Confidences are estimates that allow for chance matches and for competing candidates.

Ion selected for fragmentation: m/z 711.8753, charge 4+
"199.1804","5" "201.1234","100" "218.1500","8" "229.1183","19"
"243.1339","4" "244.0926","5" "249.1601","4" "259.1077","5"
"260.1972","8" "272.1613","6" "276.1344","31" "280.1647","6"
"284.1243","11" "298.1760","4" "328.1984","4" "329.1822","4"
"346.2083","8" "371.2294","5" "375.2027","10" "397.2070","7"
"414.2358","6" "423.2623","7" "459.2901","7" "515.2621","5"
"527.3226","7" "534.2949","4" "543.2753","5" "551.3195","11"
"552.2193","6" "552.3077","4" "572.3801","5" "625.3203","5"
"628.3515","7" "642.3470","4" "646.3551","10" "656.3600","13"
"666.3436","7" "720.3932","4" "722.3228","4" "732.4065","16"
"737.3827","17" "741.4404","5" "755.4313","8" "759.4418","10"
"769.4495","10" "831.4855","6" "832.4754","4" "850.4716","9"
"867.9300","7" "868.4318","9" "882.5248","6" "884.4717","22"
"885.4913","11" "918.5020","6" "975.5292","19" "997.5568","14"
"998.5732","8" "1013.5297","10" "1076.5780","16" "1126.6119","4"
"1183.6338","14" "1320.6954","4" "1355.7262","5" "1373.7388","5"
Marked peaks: {"201.1234": "a2", "229.1183": "b2", "243.1339": "IE internal", "244.0926": "NE internal", "260.1972": "y2", "414.2358": "LDK[+57.0215] internal", "423.2623": "y3", "527.3226": "ILDK[+57.0215] internal", "534.2949": "y4-NH3", "543.2753": "DK[+57.0215]IE internal", "551.3195": "y4", "625.3203": "b5-NH3", "642.3470": "b5", "666.3436": "y5", "737.3827": "y6", "755.4313": "b6", "850.4716": "y7", "867.9300": "y15++", "868.4318": "y15++ isotope", "884.4717": "b7", "997.5568": "b8", "1013.5297": "y8", "1126.6119": "y9", "1183.6338": "y10", "1320.6954": "y11"}
ID: DILDK[+57.0215]IELIGNENHGLYLADQYIK (prob. 35%); else [+57.0215]-DILDKIELIGNENHGLYLADQYIK (prob. 20%); else DILD[+57.0215]KIELIGNENHGLYLADQYIK (prob. 15%); else something unlisted (prob. 30%)
These differ only in where the modification sits.
Neutral mass: 2843.472 Da

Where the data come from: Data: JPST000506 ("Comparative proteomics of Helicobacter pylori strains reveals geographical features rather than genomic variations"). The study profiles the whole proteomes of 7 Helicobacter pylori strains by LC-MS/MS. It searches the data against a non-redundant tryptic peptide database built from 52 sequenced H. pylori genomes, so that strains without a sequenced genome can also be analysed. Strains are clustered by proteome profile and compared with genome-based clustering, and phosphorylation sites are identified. Experimental condition: organism: Helicobacter pylori. Proteins were subjected to digestion with trypsin.